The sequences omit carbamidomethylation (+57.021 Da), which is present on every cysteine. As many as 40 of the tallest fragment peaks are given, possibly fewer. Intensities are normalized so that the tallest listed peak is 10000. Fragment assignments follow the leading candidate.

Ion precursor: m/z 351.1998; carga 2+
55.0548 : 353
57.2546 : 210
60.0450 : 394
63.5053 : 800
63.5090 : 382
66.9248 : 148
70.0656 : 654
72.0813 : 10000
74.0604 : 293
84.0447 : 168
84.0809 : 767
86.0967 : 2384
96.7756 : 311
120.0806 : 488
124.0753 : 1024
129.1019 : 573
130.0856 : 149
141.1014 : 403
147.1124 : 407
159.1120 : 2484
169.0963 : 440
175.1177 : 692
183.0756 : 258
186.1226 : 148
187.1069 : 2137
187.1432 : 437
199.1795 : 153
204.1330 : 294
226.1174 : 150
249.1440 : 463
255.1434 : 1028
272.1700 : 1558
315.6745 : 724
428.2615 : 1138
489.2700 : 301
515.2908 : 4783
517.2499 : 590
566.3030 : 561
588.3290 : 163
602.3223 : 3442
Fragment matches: y1 +R 175.1177, y2 +P 272.1700, y4 +GV 428.2615, y5 +S 515.2908, y6 +S 602.3223, b2 +VS 187.1069, y2-NH3 255.1434, y5-H2O^2 249.1440, b2-H2O 169.0963, a2 159.1120, immonium S 60.0450, immonium P 70.0656, immonium V 72.0813
Best candidate: VSSGVPR (0.99)
Intensity explained: 70%; Bonds covered: 5 of 6; Measured neutral mass: 700.385 Da; Residues the ladder does not order: G4-V5

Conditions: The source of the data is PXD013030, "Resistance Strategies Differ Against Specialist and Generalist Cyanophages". Recorded for this sample: organism: Synechococcus; treatment: cyanophage infection. The peptides result from digestion with trypsin. The instrument was Q Exactive, and the fragmentation method was HCD.